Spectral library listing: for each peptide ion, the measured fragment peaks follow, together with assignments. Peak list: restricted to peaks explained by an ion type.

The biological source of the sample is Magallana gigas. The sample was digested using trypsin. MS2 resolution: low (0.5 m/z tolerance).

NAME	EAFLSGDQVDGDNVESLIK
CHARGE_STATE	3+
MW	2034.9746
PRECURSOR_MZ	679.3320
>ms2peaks
460.32(168) y4
474.41(146) b9^2
530.22(161) b5-18
545.43(233) y10^2
548.35(105) b5
589.37(420) y5
590.31(171) y5 iso1
688.37(107) y6
724.32(399) b14^2
744.78(200) y14^2
788.36(309) y15^2
789.07(390) b15^2
802.46(105) y7
844.93(217) y16^2
848.33(200) b8
879.97(477) b17-18^2
945.66(999) b18^2
974.42(133) y9
1089.52(214) y10
1090.48(107) y10 iso1
END
Assignment confidence: firm, 99%

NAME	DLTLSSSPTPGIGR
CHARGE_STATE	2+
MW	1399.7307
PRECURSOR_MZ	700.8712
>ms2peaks
232.19(99) y2
312.19(114) b3-18
330.29(87) b3
425.34(193) b4-18
499.36(999) y5
500.37(168) y5 iso1
512.37(123) b5-18
530.32(204) b5
536.34(83) y11^2
577.88(75) y12-18^2
583.44(78) y6-17
586.92(865) y12^2
599.35(176) b6-18
600.38(210) y6
601.38(94) y6 iso1
686.42(403) b7-18
687.37(121) b7-18 iso1
692.10(833) prec-18^2
784.53(494) y8
785.48(117) y8 iso1
871.51(431) y9
872.56(108) y9 iso1
884.47(146) b9-18
902.43(540) b9
903.52(141) b9 iso1
958.52(519) y10
959.53(181) y10 iso1
1071.65(85) y11
1169.68(189) b12
1170.63(104) b12 iso1
END
Assignment confidence: firm, 99%